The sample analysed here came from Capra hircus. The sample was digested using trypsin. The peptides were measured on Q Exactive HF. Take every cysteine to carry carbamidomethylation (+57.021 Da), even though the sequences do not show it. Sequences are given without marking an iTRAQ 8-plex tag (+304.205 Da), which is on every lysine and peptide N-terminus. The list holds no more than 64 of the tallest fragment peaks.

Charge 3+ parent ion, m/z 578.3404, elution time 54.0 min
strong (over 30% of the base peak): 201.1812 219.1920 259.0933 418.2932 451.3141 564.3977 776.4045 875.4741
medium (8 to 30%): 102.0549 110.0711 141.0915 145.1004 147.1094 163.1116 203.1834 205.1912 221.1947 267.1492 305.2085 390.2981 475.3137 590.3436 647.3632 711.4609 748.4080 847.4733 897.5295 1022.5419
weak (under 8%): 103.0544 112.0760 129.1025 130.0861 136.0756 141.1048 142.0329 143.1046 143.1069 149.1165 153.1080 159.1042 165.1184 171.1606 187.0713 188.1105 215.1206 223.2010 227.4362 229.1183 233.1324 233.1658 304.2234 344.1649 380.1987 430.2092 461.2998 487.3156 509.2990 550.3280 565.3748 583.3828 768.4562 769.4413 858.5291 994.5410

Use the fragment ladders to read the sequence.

With a charge of 3+, the precursor at m/z 578.3404 amounts to 1731.999 Da as a neutral molecule.

Reading the y ions from the C-terminus, with water plus a proton (19.018) as the start:
y1 451.3141: +432.2963 = K(+304.21)
y2 564.3977: +113.0836 = L/I
y3 711.4609: +147.0632 = F
y4 858.5291: +147.0682 = F
Taking the last y ion from MH+ leaves 874.48 = an unresolved gap

b series, reading in from the N-terminus, initial value a proton (1.007):
b1 418.2932: +417.2859 = L/I with the terminal +304.21
b2 475.3137: +57.0205 = G
b3 590.3436: +115.0299 = D
b4 647.3632: +57.0196 = G
b5 776.4045: +129.0413 = E
b6 875.4741: +99.0696 = V
b7 1022.5419: +147.0678 = F
Subtracting water and the last b ion from MH+: 692.45 = an unresolved gap

Calculated mass 1732.002 Da; matched peptide LGDGEVFFLK. The mass differences alone cannot distinguish L from I.

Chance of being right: 99%
Labelled peaks: b5 (776.4045), y1 (451.3141), b1 (418.2932), b6 (875.4741), y2 (564.3977), intact tag (305.2085), b3 (590.3436), a5 (748.4080), b4 (647.3632), imm(E) (102.0549), y3 (711.4609), b7 (1022.5419), a1 (390.2981), b2 (475.3137), a6 (847.4733), internal GE (187.0713), a7 (994.5410), internal EV (229.1183), y4 (858.5291)